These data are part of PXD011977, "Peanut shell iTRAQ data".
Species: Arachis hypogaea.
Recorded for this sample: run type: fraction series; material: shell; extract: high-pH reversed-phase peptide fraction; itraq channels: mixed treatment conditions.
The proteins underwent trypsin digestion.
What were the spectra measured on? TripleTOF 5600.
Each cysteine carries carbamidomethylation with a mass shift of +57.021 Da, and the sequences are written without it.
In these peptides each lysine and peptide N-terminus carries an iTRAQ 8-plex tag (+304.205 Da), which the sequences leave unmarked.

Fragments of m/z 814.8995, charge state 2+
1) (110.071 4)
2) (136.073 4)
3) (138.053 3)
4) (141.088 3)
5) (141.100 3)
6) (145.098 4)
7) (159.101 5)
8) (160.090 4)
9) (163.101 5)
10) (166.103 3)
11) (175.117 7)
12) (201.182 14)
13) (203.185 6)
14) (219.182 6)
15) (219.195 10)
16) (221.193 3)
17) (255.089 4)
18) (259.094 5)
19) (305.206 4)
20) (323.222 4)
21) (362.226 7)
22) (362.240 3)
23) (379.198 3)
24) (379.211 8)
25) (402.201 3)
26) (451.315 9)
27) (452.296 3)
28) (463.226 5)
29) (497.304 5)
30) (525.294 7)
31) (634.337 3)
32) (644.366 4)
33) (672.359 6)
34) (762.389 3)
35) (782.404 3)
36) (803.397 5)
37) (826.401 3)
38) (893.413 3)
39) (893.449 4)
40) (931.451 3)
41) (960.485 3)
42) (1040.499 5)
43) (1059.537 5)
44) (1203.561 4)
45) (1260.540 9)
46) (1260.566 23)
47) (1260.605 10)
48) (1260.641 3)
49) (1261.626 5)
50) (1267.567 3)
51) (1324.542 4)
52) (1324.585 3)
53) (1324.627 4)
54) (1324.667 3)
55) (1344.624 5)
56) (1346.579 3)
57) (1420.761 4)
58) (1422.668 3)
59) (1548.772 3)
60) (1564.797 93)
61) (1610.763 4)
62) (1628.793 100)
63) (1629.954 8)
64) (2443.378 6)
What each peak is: y1 +R at 175.117; y6 at 826.401; y9 +YFM at 1267.567; b1 +G at 362.240; b2 +Y at 525.294; b3 +F at 672.359; b4 +M at 803.397; b5 +Q at 931.451; b6 +Q at 1059.537; y6-CH4SO at 762.389; y9-CH4SO at 1203.561; a2 at 497.304; a3 at 644.366; Y immonium at 136.073
Interpretation: GYFMQQTM[Oxidation]FR
Confidence: highly likely, 90%
Also possible: nothing close
Modified residues: oxidation on M8
Elemental formula: C66[13C]7H109N18[15N]O19S2
Calculated monoisotopic mass: 1627.7794 Da
Explained intensity: 12%
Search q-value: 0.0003
Order taken from the database: T7-F9